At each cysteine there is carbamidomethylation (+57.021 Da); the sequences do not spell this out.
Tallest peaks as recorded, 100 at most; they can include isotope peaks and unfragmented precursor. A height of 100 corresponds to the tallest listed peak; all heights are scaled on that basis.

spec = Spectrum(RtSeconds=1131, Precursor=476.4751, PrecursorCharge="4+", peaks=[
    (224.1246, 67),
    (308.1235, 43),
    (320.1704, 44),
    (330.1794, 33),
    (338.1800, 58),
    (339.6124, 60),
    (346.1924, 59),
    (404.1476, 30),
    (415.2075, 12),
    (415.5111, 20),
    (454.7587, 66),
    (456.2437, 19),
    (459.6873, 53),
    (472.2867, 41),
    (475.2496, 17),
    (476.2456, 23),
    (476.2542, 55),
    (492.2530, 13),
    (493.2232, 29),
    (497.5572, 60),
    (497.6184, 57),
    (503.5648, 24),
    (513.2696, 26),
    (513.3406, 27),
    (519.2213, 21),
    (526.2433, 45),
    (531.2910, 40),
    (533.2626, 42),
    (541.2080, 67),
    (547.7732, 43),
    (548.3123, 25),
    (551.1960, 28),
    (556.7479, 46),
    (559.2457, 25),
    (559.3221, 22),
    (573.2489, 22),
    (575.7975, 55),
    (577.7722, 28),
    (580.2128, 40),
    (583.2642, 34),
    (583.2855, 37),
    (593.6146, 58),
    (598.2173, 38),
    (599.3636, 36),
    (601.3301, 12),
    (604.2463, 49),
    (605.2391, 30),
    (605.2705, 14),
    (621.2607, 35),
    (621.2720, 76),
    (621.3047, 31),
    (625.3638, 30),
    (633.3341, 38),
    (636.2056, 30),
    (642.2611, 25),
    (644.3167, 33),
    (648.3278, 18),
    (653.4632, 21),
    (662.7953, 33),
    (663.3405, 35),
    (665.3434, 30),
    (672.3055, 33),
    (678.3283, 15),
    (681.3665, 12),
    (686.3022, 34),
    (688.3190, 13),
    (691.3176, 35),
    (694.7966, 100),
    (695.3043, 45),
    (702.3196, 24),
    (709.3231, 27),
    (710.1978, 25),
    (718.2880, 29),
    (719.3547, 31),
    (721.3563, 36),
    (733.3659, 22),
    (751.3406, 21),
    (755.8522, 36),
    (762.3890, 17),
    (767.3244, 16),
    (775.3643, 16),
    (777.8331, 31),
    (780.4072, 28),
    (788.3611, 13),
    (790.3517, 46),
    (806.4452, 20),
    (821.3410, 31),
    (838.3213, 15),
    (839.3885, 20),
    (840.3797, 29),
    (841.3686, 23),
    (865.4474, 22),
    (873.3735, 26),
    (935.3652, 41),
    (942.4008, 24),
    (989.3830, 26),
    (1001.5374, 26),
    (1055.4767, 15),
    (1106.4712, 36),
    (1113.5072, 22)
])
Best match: HSLHYAEHHEM[+15.9949]PSALK, likely
Neutral mass: 1901.871 Da
Explained peaks: 533.2626 [y(9)++], 338.1800 [b(3)], 709.3231 [b(6)], 556.7479 [b(9)++], 621.2720 [b(10)++], 694.7966 [b(11)++], 320.1704 [b(3)-H2O], 691.3176 [b(6)-H2O], 777.8331 [b(13)-H2O++], 695.3043 [b(11)++ M+1]

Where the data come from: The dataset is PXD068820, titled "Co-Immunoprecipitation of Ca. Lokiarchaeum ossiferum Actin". Organism of origin: Candidatus Lokiarchaeum ossiferum. Recorded for this sample: material: formaldehyde-crosslinked cell lysate; treatment: anti-Lokiactin antibody pull-down; extract: immunoprecipitation, on-bead digest. Cleavage enzyme: trypsin. Run on timsTOF HT.